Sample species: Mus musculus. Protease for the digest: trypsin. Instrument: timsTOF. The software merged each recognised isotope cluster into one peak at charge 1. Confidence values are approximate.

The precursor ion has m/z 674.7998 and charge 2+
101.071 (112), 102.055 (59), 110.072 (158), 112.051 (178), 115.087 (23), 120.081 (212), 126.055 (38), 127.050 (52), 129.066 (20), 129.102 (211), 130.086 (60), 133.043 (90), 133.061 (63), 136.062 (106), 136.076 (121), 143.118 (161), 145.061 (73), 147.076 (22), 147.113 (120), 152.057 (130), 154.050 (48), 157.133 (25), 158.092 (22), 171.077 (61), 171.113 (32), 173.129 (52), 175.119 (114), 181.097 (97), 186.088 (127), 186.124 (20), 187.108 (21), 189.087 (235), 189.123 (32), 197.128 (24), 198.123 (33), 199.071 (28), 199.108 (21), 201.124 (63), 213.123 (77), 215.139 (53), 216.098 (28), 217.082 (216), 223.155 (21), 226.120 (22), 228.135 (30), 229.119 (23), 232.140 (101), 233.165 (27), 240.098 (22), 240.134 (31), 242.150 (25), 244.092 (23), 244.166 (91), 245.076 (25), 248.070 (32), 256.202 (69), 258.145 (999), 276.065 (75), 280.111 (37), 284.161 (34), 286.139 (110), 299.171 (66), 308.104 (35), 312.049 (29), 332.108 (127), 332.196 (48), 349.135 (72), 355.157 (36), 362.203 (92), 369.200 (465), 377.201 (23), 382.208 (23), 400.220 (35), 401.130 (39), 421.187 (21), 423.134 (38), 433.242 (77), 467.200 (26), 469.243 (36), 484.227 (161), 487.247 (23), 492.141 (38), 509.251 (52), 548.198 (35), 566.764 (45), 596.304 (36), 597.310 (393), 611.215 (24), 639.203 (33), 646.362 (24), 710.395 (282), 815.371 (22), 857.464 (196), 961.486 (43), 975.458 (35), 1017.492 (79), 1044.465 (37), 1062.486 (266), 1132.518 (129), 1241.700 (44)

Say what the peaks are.
175.119 -> y1 +R, 232.140 -> y2 +G, 369.200 -> y3 +H, 484.227 -> y4 +D, 597.310 -> y5 +L, 710.395 -> y6 +I, 857.464 -> y7 +F, 1017.492 -> y8 +C[Carbamidomethyl], 509.251 -> y8^2, 1132.518 -> y9 +D, 566.764 -> y9^2, 217.082 -> b2 +SE, 332.108 -> b3 +D, 492.141 -> b4 +C[Carbamidomethyl], 639.203 -> b5 +F, 158.092 -> y1-NH3, 467.200 -> y4-NH3, 199.071 -> b2-H2O, 189.087 -> a2, 611.215 -> a5, 421.187 -> int. C[Carbamidomethyl]FI, 423.134 -> int. DC[Carbamidomethyl]F, 102.055 -> immonium E, 110.072 -> immonium H, 120.081 -> immonium F, 133.043 -> immonium C(cam)

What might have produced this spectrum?
SEDC[Carbamidomethyl]FILDHGR, probability 99%

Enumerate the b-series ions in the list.
b2, b3, b4 and b5.